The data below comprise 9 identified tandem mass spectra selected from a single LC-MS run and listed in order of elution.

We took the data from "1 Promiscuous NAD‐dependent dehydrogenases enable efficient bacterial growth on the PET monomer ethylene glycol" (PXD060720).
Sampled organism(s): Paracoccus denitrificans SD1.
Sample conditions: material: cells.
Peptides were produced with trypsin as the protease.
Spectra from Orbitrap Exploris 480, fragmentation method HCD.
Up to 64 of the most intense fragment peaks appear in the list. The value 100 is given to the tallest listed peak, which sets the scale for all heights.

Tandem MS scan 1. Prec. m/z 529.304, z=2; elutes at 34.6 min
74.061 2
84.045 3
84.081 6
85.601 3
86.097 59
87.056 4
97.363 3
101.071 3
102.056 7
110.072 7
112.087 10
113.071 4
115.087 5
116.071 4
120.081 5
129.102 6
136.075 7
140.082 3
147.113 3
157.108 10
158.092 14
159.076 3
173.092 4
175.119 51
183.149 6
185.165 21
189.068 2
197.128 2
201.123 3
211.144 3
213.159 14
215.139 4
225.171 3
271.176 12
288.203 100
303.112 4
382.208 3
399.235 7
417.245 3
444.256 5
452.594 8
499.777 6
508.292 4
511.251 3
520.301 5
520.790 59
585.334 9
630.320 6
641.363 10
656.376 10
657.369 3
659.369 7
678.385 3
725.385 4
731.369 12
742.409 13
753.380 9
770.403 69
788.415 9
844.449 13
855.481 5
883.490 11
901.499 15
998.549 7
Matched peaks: 175.119 is y1 +R, 288.203 is y2 +L, 417.245 is y3 +E, 659.369 is y5 +EI, 788.415 is y6 +E, 901.499 is y7 +L, 399.235 is b3 +RLE, 641.363 is b5 +EI, 770.403 is b6 +E, 883.490 is b7 +L, 157.108 is y1-H2O, 158.092 is y1-NH3, 271.176 is y2-NH3, 382.208 is b3-NH3, 511.251 is b4-NH3, 753.380 is b6-NH3, 742.409 is a6, 520.301 is prec-H2O^2+, 520.790 is prec-NH3^2+, 84.045 is immonium E-H2O, 86.097 is immonium L/I, 102.056 is immonium E, 112.087 is immonium R-NH3
Assignment: RLEEIELR
Reliability: 0.99
Close rivals: none
Share of listed intensity explained: 68%
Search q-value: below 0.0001
Source protein: DNA topoisomerase 4 subunit A (parC, A1B539)
Precursor neutral mass: 1056.593 Da

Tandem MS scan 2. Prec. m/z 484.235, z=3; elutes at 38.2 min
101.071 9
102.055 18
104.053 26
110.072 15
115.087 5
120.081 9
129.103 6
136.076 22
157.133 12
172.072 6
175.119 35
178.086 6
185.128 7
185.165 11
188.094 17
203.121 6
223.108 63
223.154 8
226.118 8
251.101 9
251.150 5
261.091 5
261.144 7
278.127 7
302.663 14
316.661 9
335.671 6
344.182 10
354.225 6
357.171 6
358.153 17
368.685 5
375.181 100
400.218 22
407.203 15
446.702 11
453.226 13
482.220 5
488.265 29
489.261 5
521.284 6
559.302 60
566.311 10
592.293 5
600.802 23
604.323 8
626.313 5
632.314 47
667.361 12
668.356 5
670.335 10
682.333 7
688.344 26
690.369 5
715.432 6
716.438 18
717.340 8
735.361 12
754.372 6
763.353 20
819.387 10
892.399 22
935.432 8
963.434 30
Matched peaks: 175.119 is y1 +R, 278.127 is y2 +C, 375.181 is y3 +P, 188.094 is y3^2+, 488.265 is y4 +L, 559.302 is y5 +A, 688.344 is y6 +E, 819.387 is y7 +M, 600.802 is y10^2+ +RPQ, 682.333 is y11^2+ +Y, 251.101 is b2 +SY, 407.203 is b3 +R, 632.314 is b5 +PQ, 316.661 is b5^2+, 763.353 is b6 +M, 892.399 is b7 +E, 446.702 is b7^2+, 963.434 is b8 +A, 482.220 is b8^2+, 357.171 is y3-H2O, 358.153 is y3-NH3, 670.335 is y6-H2O, 335.671 is y6-H2O^2+, 592.293 is y10-NH3^2+, 223.108 is a2, 604.323 is a5, 735.361 is a6, 157.133 is internal-AL-CO, 185.128 is internal-AL, 226.118 is internal-PQ, 261.091 is internal-ME, 101.071 is immonium Q, 102.055 is immonium E, 104.053 is immonium M, 136.076 is immonium Y
Assignment: SYRPQMEALPCR
Reliability: 0.90
Close rivals: none
Source protein: prephenate dehydratase (Pden_1809, A1B312)
Precursor neutral mass: 1449.683 Da

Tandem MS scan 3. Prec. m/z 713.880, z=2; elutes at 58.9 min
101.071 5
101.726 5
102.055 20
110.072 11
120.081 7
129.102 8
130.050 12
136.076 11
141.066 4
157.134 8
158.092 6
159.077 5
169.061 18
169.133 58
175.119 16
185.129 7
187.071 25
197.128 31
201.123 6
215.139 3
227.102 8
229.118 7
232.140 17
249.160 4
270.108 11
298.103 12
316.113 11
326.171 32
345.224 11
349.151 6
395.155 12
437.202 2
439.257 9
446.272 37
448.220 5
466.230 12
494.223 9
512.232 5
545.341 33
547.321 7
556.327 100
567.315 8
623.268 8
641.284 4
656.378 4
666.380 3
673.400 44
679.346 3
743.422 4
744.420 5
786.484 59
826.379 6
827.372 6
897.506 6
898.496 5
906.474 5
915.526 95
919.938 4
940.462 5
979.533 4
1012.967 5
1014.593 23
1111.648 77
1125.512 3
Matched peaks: 175.119 is y1 +R, 232.140 is y2 +G, 345.224 is y3 +L, 446.272 is y4 +T, 545.341 is y5 +V, 673.400 is y6 +Q, 786.484 is y7 +L, 915.526 is y8 +E, 1014.593 is y9 +V, 1111.648 is y10 +P, 556.327 is y10^2+, 187.071 is b2 +EG, 316.113 is b3 +E, 512.232 is b5 +PV, 641.284 is b6 +E, 158.092 is y1-NH3, 656.378 is y6-NH3, 898.496 is y8-NH3, 547.321 is y10-H2O^2+, 169.061 is b2-H2O, 298.103 is b3-H2O, 395.155 is b4-H2O, 494.223 is b5-H2O, 623.268 is b6-H2O, 102.055 is a1, 159.077 is a2, 169.133 is internal-PV-CO, 197.128 is internal-PV, 201.123 is internal-VT, 215.139 is internal-TL, 227.102 is internal-EP, 229.118 is internal-VE, 326.171 is internal-EPV, 439.257 is internal-PVEL, 567.315 is internal-PVELQ, 666.380 is internal-PVELQV, 101.071 is immonium Q
Assignment: EGEPVELQVTLGR
Reliability: 0.99
Close rivals: none
Share of listed intensity explained: 83%
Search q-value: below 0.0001
Source protein: Probable periplasmic serine endoprotease DegP-like (Pden_1382, A1B1T9)
Precursor neutral mass: 1425.745 Da

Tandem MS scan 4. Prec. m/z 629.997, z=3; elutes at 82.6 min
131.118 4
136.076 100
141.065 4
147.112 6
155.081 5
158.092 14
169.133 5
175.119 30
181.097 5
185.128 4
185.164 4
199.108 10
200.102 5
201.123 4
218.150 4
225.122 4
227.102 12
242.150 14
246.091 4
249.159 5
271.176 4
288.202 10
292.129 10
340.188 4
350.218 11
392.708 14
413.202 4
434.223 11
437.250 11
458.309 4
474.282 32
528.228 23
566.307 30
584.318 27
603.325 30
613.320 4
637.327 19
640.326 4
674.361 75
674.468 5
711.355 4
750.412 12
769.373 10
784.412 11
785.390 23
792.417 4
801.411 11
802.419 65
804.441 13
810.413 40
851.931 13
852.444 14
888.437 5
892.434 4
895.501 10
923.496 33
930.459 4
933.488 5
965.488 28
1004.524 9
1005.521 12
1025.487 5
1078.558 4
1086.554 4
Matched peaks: 175.119 is y1 +R, 288.202 is y2 +L, 474.282 is y3 +W, 603.325 is y4 +E, 674.361 is y5 +A, 802.419 is y6 +Q, 965.488 is y7 +Y, 1078.558 is y8 +L, 350.218 is b3 +IVH, 437.250 is b4 +S, 584.318 is b5 +F, 810.413 is b7 +PE, 923.496 is b8 +L, 1086.554 is b9 +Y, 158.092 is y1-NH3, 271.176 is y2-NH3, 784.412 is y6-H2O, 785.390 is y6-NH3, 392.708 is y6-H2O^2+, 566.307 is b5-H2O, 185.164 is a2, 895.501 is a8, 199.108 is internal-PE-CO, 200.102 is internal-QA, 227.102 is internal-PE, 292.129 is internal-YQ, 340.188 is internal-PEL, 136.076 is immonium Y
Assignment: IVHSFPELYQAEWLR
Reliability: 0.99
Close rivals: none
Share of listed intensity explained: 71%
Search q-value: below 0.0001
Source protein: Protein nucleotidyltransferase YdiU (ydiU, A1B9D0)
Precursor neutral mass: 1886.969 Da
Looks chimeric with: IQPVTDDIAESLGLSEAK/3 at m/z 629.33, with 147.112 is y1, 218.150 is y2, 242.150 is b2, 434.223 is y4, 769.373 is b7, 804.441 is y8, 933.488 is y9, 1004.524 is y10

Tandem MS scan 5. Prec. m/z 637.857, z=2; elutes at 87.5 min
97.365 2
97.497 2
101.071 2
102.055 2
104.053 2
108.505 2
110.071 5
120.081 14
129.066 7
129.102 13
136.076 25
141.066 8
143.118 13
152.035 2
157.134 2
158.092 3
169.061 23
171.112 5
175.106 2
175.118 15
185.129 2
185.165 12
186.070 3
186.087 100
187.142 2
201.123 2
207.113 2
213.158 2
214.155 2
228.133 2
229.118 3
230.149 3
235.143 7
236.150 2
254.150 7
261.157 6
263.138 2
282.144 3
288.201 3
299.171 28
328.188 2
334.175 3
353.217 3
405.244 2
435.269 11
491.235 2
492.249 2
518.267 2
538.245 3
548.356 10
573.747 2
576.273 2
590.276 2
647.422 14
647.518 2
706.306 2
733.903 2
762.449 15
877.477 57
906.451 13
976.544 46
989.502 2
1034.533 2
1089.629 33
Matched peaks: 175.118 is y1 +R, 288.201 is y2 +L, 435.269 is y3 +F, 548.356 is y4 +L, 647.422 is y5 +V, 762.449 is y6 +D, 877.477 is y7 +D, 976.544 is y8 +V, 1089.629 is y9 +L, 186.087 is b2 +GQ, 299.171 is b3 +L, 169.061 is b2-NH3, 282.144 is b3-NH3, 158.092 is a2, 185.165 is internal-LV-CO, 213.158 is internal-LV, 261.157 is internal-LF, 328.188 is internal-LVD, 101.071 is immonium Q, 120.081 is immonium F
Assignment: GQLVDDVLFLR
Reliability: 0.99
Close rivals: none
Share of listed intensity explained: 70%
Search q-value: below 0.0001
Source protein: cGAS/DncV-like nucleotidyltransferase C-terminal helical domain-containing protein (Pden_1969, A1B3G7)
Precursor neutral mass: 1273.699 Da

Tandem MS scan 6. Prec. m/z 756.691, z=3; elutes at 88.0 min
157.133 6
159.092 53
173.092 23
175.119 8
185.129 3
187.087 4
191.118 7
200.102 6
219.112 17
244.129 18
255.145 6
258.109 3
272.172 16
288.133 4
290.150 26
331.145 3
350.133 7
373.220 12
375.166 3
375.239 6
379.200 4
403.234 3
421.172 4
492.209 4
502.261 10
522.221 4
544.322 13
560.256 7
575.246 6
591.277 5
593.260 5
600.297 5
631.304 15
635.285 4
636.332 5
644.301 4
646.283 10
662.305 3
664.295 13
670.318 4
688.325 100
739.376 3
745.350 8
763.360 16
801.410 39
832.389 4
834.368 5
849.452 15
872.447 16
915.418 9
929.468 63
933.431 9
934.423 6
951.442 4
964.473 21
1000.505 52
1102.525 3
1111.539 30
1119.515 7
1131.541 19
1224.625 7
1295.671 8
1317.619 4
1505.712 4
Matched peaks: 175.119 is y1 +R, 272.172 is y2 +P, 373.220 is y3 +T, 502.261 is y4 +E, 631.304 is y5 +E, 688.325 is y6 +G, 801.410 is y7 +I, 872.447 is y8 +A, 929.468 is y9 +G, 1000.505 is y10 +A, 1131.541 is y11 +M, 1317.619 is y12 +W, 1505.712 is y14 +ST, 173.092 is b2 +TA, 244.129 is b3 +A, 522.221 is b5 +YD, 593.260 is b6 +A, 664.295 is b7 +A, 763.360 is b8 +V, 951.442 is b10 +ST, 255.145 is y2-NH3, 670.318 is y6-H2O, 575.246 is b6-H2O, 646.283 is b7-H2O, 745.350 is b8-H2O, 832.389 is b9-H2O, 933.431 is b10-H2O, 1119.515 is b11-H2O, 157.133 is internal-AI-CO, 185.129 is internal-AI, 200.102 is internal-AGA, 258.109 is internal-DAA, 288.133 is internal-TW, 331.145 is internal-MAGA, 350.133 is internal-AYD, 375.166 is internal-STW, 421.172 is internal-AAYD, 159.092 is immonium W
Assignment: TAAYDAAVSTWMAGAIGEETPR
Reliability: 0.99
Close rivals: none
Share of listed intensity explained: 72%
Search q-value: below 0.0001
Source protein: Bifunctional purine biosynthesis protein PurH (purH, A1B5K8)
Precursor neutral mass: 2267.051 Da
Looks chimeric with: FAALFDGGVFNEVK/2 at m/z 757.39, with 219.112 is b2, 290.150 is b3, 403.234 is b4, 636.332 is y5, 849.452 is y8, 964.473 is y9, 1111.539 is y10, 1224.625 is y11

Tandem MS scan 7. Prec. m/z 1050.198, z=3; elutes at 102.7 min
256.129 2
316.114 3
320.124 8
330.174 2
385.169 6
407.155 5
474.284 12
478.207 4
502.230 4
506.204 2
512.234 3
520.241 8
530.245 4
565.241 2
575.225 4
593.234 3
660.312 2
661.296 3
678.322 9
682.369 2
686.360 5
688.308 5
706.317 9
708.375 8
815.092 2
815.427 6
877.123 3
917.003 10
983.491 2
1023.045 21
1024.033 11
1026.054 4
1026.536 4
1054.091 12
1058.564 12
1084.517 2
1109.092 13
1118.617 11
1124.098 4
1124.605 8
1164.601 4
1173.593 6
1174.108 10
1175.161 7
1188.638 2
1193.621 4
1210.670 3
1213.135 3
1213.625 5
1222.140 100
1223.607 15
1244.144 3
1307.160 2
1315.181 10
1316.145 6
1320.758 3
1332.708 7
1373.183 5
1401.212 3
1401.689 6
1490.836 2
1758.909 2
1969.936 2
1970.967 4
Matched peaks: 474.284 is y3 +WLR, 686.360 is y5 +PD, 983.491 is y8 +PAE, 1193.621 is y10 +PL, 917.003 is y16^2+, 1023.045 is y18^2+ +PD, 1058.564 is y19^2+ +A, 1109.092 is y20^2+ +T, 1173.593 is y21^2+ +E, 1222.140 is y22^2+ +P, 1315.181 is y23^2+ +W, 1401.212 is y25^2+ +GD, 520.241 is b5, 706.317 is b6 +W, 1332.708 is y11-NH3, 1164.601 is y21-H2O^2+, 1213.135 is y22-H2O^2+, 1213.625 is y22-NH3^2+, 502.230 is b5-H2O, 688.308 is b6-H2O, 1223.607 is b23-NH3^2+, 678.322 is a6, 320.124 is internal-FGD, 385.169 is internal-TAPD, 407.155 is internal-SFGD, 506.204 is internal-FGDW
Assignment: LSFGDWPETAPDAVLAERPLPAEPDWLR
Reliability: 0.90
Close rivals: none
Share of listed intensity explained: 63%
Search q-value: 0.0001
Source protein: DNA 3'-5' helicase (Pden_2794, A1B5T4)
Precursor neutral mass: 3147.572 Da

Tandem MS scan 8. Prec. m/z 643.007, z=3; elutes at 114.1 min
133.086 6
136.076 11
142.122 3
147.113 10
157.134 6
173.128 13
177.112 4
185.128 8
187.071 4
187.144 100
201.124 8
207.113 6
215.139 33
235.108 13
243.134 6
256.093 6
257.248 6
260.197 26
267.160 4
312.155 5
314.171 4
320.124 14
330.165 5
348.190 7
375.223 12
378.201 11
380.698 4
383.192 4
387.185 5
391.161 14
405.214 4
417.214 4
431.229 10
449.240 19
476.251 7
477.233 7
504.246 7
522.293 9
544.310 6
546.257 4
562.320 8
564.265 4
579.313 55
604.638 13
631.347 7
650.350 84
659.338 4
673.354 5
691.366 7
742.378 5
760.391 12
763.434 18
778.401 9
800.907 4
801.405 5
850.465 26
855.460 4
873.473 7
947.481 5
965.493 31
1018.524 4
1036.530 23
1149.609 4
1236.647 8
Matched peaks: 147.113 is y1 +K, 260.197 is y2 +L, 375.223 is y3 +D, 522.293 is y4 +F, 579.313 is y5 +G, 650.350 is y6 +A, 763.434 is y7 +L, 850.465 is y8 +S, 965.493 is y9 +D, 1036.530 is y10 +A, 1149.609 is y11 +L, 1236.647 is y12 +S, 215.139 is b2 +TI, 378.201 is b3 +Y, 449.240 is b4 +A, 562.320 is b5 +L, 691.366 is b6 +E, 778.401 is b7 +S, 947.481 is y9-H2O, 1018.524 is y10-H2O, 431.229 is b4-H2O, 544.310 is b5-H2O, 673.354 is b6-H2O, 760.391 is b7-H2O, 873.473 is b8-H2O, 187.144 is a2, 157.134 is internal-AL-CO, 173.128 is internal-SL-CO, 185.128 is internal-AL, 187.071 is internal-AD, 201.124 is internal-SL, 207.113 is internal-YA-CO, 235.108 is internal-YA, 243.134 is internal-LE, 312.155 is internal-LES-H2O, 314.171 is internal-ALE, 320.124 is internal-GFD, 330.165 is internal-LES, 348.190 is internal-IYA, 387.185 is internal-SLAD, 391.161 is internal-AGFD, 477.233 is internal-YALE, 136.076 is immonium Y
Assignment: TIYALESLADSLAGFDLK
Reliability: 0.99
Close rivals: none
Share of listed intensity explained: 86%
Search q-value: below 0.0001
Source protein: Periplasmic binding protein (Pden_1362, A1B1R9)
Precursor neutral mass: 1925.999 Da

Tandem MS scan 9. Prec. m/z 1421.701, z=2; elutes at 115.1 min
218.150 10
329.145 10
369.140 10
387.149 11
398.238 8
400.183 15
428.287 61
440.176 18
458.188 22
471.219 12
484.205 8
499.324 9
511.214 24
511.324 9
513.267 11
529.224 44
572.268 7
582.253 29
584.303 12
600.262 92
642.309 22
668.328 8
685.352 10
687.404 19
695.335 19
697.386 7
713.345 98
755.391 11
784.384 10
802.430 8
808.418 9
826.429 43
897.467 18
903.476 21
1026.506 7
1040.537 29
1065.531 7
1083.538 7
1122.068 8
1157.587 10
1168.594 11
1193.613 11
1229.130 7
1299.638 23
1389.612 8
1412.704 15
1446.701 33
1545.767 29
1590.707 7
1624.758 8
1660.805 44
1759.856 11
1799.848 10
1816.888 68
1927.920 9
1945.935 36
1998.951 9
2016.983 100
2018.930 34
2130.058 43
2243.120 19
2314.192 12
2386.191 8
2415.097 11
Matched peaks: 218.150 is y2 +AK, 428.287 is y4 +PL, 499.324 is y5 +A, 687.404 is y7 +ST, 802.430 is y8 +D, 903.476 is y9 +T, 1040.537 is y10 +H, 1168.594 is y11 +Q, 1299.638 is y12 +M, 1446.701 is y13 +F, 1545.767 is y14 +V, 1660.805 is y15 +D, 1759.856 is y16 +V, 1816.888 is y17 +G, 1945.935 is y18 +E, 2016.983 is y19 +A, 2130.058 is y20 +I, 1065.531 is y20^2+, 2243.120 is y21 +L, 1122.068 is y21^2+, 2314.192 is y22 +A, 1157.587 is y22^2+, 387.149 is b4, 458.188 is b5 +A, 529.224 is b6 +A, 600.262 is b7 +A, 713.345 is b8 +L, 826.429 is b9 +I, 897.467 is b10 +A, 1026.506 is b11 +E, 1083.538 is b12 +G, 2415.097 is b24, 1799.848 is y17-NH3, 1927.920 is y18-H2O, 1998.951 is y19-H2O, 369.140 is b4-H2O, 440.176 is b5-H2O, 511.214 is b6-H2O, 582.253 is b7-H2O, 695.335 is b8-H2O, 808.418 is b9-H2O, 572.268 is a7, 685.352 is a8, 1412.704 is prec-H2O^2+, 329.145 is internal-ADAA
Assignment: EADAAAALIAEGVDVFMQHTDSTAPLAK
Reliability: 0.99
Close rivals: none
Share of listed intensity explained: 84%
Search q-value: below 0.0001
Source protein: Nucleoside-binding protein (Pden_1766, A1B2W9)
Precursor neutral mass: 2841.387 Da